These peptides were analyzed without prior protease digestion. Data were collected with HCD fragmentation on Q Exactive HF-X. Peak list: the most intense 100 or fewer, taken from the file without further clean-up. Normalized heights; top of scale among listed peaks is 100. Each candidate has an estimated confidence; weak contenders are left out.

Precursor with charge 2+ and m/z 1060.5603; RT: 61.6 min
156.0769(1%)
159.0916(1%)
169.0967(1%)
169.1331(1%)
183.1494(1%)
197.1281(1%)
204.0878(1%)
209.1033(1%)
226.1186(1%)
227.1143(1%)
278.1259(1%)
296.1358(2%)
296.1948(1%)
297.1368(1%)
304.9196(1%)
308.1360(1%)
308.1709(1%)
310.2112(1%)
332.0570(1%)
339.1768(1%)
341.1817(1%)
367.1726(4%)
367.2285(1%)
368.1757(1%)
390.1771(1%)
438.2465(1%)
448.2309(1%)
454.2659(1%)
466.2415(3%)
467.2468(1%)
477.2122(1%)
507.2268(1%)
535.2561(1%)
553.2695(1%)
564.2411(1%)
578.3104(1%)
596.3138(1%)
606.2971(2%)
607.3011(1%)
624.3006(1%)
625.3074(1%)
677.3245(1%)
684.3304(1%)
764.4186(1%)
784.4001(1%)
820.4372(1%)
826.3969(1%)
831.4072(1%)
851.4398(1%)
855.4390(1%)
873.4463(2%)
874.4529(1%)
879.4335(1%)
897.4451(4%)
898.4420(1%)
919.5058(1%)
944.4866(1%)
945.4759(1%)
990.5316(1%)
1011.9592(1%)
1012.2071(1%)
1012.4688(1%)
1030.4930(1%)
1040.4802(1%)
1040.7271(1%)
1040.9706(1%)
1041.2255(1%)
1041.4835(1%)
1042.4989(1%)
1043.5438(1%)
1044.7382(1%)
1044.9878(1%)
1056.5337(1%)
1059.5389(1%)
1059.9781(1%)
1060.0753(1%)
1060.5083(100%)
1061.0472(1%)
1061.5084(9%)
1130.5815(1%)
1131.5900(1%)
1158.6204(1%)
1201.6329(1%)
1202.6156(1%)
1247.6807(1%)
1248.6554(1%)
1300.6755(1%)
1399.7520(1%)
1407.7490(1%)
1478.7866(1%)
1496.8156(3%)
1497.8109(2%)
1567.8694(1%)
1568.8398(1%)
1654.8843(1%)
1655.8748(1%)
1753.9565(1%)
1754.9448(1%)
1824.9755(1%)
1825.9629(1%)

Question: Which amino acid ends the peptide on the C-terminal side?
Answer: A, alanine.

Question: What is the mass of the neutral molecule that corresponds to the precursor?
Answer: From (m/z − 1.00728) × 2 we get 2119.106 Da.

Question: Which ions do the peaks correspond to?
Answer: b4 at 367.1726 | b5 at 466.2415 | y15 at 1496.8156 | b7-H2O at 606.2971 | b3 at 296.1358 | y8 at 873.4463 | y15 isotope at 1497.8109 | b7 at 624.3006 | y17 at 1654.8843 | y9 at 944.4866 | b6 at 553.2695 | b6-H2O at 535.2561 | y2 at 227.1143 | y2-H2O at 209.1033 | y17 isotope at 1655.8748 | y12 at 1201.6329 | b3-H2O at 278.1259 | y5 at 564.2411 | y8 isotope at 874.4529 | y16 at 1567.8694 | a5 at 438.2465 | y11 at 1130.5815 | b14 at 1247.6807 | b5-H2O at 448.2309 | y6 at 677.3245 | b7-H2O isotope at 607.3011 | y18 at 1753.9565 | b5 isotope at 467.2468 | y13 at 1300.6755 | a4 at 339.1768 | b10 at 919.5058 | y10 at 1043.5438 | y8-H2O at 855.4390 | internal PV at 197.1281 | b13-H2O at 1158.6204 | y3 at 390.1771 | b11 at 990.5316 | b4 isotope at 368.1757 | b9 at 820.4372 | a7 at 596.3138 | y15-H2O at 1478.7866 | internal HAV at 308.1709 | internal PV-CO at 169.1331 | y19 at 1824.9755 | b7 isotope at 625.3074 | internal PVI at 310.2112 | internal PVVAS at 454.2659 | y4 at 477.2122 | y11 isotope at 1131.5900 | internal AP at 169.0967 | internal PVV at 296.1948 | y14 at 1399.7520 | b3 isotope at 297.1368

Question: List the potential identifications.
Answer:
1. SAHAVSAPVVASVAPVISSYHA: almost certain, 99%

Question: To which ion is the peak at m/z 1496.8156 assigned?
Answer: The annotation at m/z 1496.8156 is y15, which stands for the last 15 residues (PVVASVAPVISSYHA), charge 1+.

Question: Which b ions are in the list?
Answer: b3, b4, b5, b6, b7, b9, b10, b11 and b14.

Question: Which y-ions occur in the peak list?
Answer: y2, y3, y4, y5, y6, y8, y9, y10, y11, y12, y13, y14, y15, y16, y17, y18 and y19.